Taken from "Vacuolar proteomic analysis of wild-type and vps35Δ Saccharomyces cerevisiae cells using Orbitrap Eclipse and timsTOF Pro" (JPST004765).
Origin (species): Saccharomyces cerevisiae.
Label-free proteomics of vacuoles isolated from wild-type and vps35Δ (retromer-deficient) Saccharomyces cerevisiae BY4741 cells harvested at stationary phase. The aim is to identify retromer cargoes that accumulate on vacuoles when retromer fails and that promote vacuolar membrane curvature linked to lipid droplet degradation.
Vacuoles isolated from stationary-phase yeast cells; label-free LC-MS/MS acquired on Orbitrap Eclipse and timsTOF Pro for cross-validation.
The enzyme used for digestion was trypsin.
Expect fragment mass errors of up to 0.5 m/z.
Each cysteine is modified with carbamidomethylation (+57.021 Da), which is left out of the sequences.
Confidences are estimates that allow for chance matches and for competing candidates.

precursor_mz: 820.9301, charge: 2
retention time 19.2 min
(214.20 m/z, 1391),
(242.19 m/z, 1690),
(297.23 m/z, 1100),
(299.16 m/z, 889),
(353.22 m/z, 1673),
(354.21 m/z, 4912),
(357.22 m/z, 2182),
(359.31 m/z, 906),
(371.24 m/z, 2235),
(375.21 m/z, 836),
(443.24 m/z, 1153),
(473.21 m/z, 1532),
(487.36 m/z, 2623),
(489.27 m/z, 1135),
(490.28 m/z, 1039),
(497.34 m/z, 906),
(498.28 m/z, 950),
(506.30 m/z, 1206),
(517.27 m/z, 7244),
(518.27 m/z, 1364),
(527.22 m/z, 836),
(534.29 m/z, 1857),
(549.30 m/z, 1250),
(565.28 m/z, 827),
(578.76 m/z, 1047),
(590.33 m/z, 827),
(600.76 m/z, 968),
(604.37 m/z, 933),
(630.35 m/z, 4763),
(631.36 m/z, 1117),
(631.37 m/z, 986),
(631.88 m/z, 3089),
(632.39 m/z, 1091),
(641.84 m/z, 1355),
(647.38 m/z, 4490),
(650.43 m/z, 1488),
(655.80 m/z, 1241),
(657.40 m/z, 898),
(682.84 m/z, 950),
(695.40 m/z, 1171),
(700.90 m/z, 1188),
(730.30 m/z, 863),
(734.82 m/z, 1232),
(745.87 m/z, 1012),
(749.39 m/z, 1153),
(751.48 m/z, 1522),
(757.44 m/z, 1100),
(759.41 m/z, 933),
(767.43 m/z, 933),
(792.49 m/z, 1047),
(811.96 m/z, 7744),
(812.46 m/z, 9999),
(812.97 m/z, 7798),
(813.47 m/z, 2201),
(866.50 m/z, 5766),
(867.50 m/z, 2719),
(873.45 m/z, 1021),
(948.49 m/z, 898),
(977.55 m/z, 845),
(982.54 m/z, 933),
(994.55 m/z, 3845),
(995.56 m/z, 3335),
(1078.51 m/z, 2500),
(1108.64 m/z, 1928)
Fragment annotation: 359.31: y3+ +VLK, 487.36: y4+ +Q, 650.43: y5+ +Y, 751.48: y6+ +T, 866.50: y7+ +D, 994.55: y8+ +Q, 242.19: b2+ +QL, 371.24: b3+ +E, 534.29: b4+ +Y, 647.38: b5+ +L, 977.55: y8-NH3+, 353.22: b3-H2O+, 354.21: b3-NH3+, 517.27: b4-NH3+, 630.35: b5-NH3+, 757.44: b6-H2O+, 873.45: b7-NH3+, 214.20: a2+, 506.30: a4+, 811.96: p-H2O++, 518.27: b4-NH3+ isotope, 631.36: b5-NH3+ isotope, 867.50: y7+ isotope
Peptide: QLEYLQDTYQVLK 0.99
Mods: none
Molecular formula: C75H117N17O24
Precursor mass error: -0.1 ppm
Backbone bonds with an ion: 9 of 12
Measured neutral mass: 1639.846 Da
Order not fixed by the main ion series: Q1-L2, V11-K13